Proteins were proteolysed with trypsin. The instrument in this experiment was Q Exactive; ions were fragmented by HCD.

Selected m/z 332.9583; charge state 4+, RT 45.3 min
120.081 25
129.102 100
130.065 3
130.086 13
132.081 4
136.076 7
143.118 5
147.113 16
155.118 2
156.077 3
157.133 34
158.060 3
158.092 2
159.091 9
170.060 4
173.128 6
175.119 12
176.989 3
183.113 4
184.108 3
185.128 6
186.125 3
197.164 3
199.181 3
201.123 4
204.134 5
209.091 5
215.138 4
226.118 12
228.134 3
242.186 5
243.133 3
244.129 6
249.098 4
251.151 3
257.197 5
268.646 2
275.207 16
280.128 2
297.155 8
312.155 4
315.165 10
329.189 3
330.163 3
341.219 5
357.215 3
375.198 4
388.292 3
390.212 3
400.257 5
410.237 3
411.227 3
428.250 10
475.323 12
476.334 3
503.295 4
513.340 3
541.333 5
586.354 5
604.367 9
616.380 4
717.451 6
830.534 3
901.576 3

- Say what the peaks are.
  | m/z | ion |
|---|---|
| 147.113 | y(1) +K |
| 275.207 | y(2) +K |
| 388.292 | y(3) +I |
| 475.323 | y(4) +S |
| 604.367 | y(5) +E |
| 717.451 | y(6) +L |
| 830.534 | y(7) +L |
| 901.576 | y(8) +A |
| 185.128 | b(2) +AI |
| 428.250 | b(4) +DK |
| 129.102 | y(1)-H2O |
| 130.086 | y(1)-NH3 |
| 257.197 | y(2)-H2O |
| 586.354 | y(5)-H2O |
| 410.237 | b(4)-H2O |
| 411.227 | b(4)-NH3 |
| 157.133 | a(2) |
| 400.257 | a(4) |
| 312.155 | internal LES-H2O |
| 315.165 | internal DKA |
| 330.163 | internal LES |
| 357.215 | internal IDK |

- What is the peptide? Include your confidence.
  AIDKALLESIKK (prob. 0.99)

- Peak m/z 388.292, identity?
  m/z 388.292 is labelled y(3), which refers to the last 3 residues (IKK), charge 1+.

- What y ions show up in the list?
  y1, y2, y3, y4, y5, y6, y7 and y8.